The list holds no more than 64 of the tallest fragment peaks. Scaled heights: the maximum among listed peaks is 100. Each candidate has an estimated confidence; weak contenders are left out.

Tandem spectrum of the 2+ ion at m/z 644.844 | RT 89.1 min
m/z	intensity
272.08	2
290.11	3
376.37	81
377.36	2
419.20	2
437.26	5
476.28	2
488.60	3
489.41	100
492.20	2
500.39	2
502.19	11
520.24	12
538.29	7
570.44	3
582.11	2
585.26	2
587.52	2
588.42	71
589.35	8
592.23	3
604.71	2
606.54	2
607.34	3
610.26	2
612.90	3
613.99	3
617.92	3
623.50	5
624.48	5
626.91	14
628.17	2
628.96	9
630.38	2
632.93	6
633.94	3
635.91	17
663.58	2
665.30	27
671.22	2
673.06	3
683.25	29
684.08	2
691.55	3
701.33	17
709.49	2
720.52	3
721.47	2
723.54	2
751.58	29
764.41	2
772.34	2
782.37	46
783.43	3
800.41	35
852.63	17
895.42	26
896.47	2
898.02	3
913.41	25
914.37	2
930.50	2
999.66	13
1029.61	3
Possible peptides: {"EC(+57.02)FTYVLK(+229.16)": "99%"}
Modified residues: carbamidomethylation on C2 and a TMT 6/10/11-plex tag on K8; Calculated monoisotopic mass: 1287.6736 Da; Intensity explained: 79%; Bonds covered: 6 of 7; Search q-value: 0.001; Source protein: Xaa-Pro aminopeptidase 1 (XPNPEP1, Q9NQW7); Position in protein: 442-449; Organism: Homo sapiens; Residues the ladder does not order: E1-C2
What each peak is:
y2	489.41
y1	376.37
y3	588.42
b6-18	782.37
b6	800.41
y4	751.58
b5-18	683.25
b7-18	895.42
b7	913.41
b5	701.33
prec-18(2+)	635.91
y5	852.63
y6	999.66
b4-18	520.24
y3 13C	589.35
b4	538.29
b3	437.26
b6-18 13C	783.43
b2	290.11
y3-18	570.44
y6(2+)	500.39
b3-18	419.20
b5-18 13C	684.08
b2-18	272.08
y1 13C	377.36
b7-18 13C	896.47
b7 13C	914.37

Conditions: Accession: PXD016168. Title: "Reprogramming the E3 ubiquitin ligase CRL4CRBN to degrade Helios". This sample is of Homo sapiens origin. Sample conditions: run type: fraction series; strain: Jurkat; material: cells; health: T-cell acute lymphoblastic leukemia cell line; time: 4 hours; tmt channels: vehicle (DMSO) x3, ALV1 1 µM, ALV2 1 µM; fraction: 8. Protein digestion was performed with trypsin. Run on Orbitrap Fusion Lumos, fragmented with CID. Fragments were measured at unit resolution, so match them within 0.5 m/z.